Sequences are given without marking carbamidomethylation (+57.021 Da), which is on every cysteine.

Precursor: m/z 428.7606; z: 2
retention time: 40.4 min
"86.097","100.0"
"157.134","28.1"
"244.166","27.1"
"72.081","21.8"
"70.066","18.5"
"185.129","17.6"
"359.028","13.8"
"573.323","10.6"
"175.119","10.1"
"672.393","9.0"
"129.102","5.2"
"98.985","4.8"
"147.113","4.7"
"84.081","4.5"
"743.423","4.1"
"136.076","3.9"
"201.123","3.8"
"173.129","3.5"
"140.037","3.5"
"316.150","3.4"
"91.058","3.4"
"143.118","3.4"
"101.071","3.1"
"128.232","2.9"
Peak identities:
147.113	y1 +K
244.166	y2 +P
573.323	y5 +TDL
672.393	y6 +V
743.423	y7 +A
185.129	b2 +LA
129.102	y1-H2O
157.134	a2
173.129	internal VT-CO
201.123	internal VT
316.150	internal VTD
70.066	P immonium
72.081	V immonium
84.081	K-NH3 immonium
86.097	L/I immonium
Matches:
* LAVTDLPK (confident)
Mods: none; Calculated monoisotopic mass: 855.5066 Da; Precursor mass error: +0.1 ppm; Matched intensity: 84%; Bond coverage: 5 of 7; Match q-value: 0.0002; Residues whose order the peaks leave open: T4-L6

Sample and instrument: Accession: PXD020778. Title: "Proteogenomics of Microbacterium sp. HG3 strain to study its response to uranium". The material is from Microbacterium sp. Sample details: strain: HG3. Protease: trypsin. Mass spectrometer: Q Exactive HF.